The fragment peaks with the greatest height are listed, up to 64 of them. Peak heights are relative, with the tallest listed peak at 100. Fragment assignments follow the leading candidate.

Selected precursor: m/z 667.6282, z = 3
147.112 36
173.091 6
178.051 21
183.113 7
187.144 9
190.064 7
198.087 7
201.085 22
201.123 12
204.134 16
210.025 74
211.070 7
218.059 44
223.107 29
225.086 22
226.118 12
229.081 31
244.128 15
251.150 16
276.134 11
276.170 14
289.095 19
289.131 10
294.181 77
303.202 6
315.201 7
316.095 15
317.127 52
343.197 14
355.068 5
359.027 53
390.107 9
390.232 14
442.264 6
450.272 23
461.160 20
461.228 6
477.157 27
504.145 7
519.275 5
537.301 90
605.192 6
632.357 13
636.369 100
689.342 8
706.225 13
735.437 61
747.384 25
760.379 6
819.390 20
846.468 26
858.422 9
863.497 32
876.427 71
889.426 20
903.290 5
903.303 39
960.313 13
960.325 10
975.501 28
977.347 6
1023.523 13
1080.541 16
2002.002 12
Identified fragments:
147.11	y1
294.18	y2
450.27	y4
537.30	y5
636.37	y6
735.44	y7
863.50	y8
1023.52	y9
1080.54	y10
218.06	b2
317.13	b3
477.16	b4
706.23	b7
276.17	y2-H2O
846.47	y8-NH3
903.30	b9-H2O
960.33	b10-H2O
190.06	a2
289.13	a3
226.12	internal-VSG-H2O
244.13	internal-VSG
289.10	internal-C[+57.0215]Q
343.20	internal-VVSG
390.11	internal-C[+57.0215]GGD
Suggested sequence: C[+57.0215]GVC[+57.0215]GGDNTGC[+57.0215]QVVSGVFK
Estimated confidence: firm
Other candidates: none
Formula: C80H129N25O29S3
Monoisotopic mass: 1999.8550 Da
Precursor error: +3.9 ppm
Bonds covered: 13 of 18
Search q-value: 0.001
Source protein: Thrombospondin type-1 domain-containing protein 4 (THSD4, Q6ZMP0)
Position in protein: 401-419
Organism: Homo sapiens
Precursor neutral mass: 1999.863 Da
Residues the ladder does not order: C1-G2, G5-D7, N8-T9, G16-V17

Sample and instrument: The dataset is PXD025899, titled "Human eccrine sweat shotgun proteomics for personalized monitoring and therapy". In terms of species, the sample is from Homo sapiens. The sample: material: eccrine sweat; clinical group: healthy. Enzymatic digestion was performed using trypsin. Recorded on Q Exactive Plus. Where isotope peaks gave a fragment's charge, it was converted to its singly charged m/z.